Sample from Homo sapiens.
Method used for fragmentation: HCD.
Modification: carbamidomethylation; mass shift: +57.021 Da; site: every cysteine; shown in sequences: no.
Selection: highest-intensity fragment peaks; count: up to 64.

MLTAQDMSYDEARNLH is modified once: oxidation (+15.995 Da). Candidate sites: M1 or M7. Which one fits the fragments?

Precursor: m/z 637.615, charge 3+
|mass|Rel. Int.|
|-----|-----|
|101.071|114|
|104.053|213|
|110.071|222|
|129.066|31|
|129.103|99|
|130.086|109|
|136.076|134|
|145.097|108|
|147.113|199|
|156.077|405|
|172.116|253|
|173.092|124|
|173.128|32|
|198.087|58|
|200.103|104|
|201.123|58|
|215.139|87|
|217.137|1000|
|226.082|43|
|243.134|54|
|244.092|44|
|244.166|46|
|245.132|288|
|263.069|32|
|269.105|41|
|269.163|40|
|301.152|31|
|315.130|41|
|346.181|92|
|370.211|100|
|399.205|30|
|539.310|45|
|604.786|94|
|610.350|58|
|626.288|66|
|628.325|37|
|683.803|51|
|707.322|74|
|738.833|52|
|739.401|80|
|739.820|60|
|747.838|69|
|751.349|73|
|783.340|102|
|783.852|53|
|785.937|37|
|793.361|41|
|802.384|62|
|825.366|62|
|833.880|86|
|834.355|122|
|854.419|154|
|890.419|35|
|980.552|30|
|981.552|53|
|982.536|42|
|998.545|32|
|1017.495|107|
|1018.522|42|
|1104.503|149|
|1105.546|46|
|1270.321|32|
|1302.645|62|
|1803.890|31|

The modification is located at M7, i.e. MLTAQDM[Oxidation]SYDEARNLH. Fits M7, not M1: b2 at 245.132, b3 at 346.181 and y13^2 at 783.340.

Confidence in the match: confident
What each peak is:
  156.077 y1 +H
  269.163 y2 +L
  539.310 y4 +RN
  610.350 y5 +A
  739.401 y6 +E
  854.419 y7 +D
  1017.495 y8 +Y
  1104.503 y9 +S
  626.288 y10^2 +M[Oxidation]
  683.803 y11^2 +D
  747.838 y12^2 +Q
  783.340 y13^2 +A
  833.880 y14^2 +T
  890.419 y15^2 +L
  245.132 b2 +ML
  346.181 b3 +T
  825.366 y14-NH3^2
  399.205 b4-H2O
  217.137 a2
  145.097 internal-TA-CO
  173.092 internal-TA
  200.103 internal-AQ
  215.139 internal-LT
  244.092 internal-QD
  263.069 internal-DM[Oxidation]
  301.152 internal-TAQ
  315.130 internal-AQD
  101.071 immonium Q
  104.053 immonium M
  110.071 immonium H
  136.076 immonium Y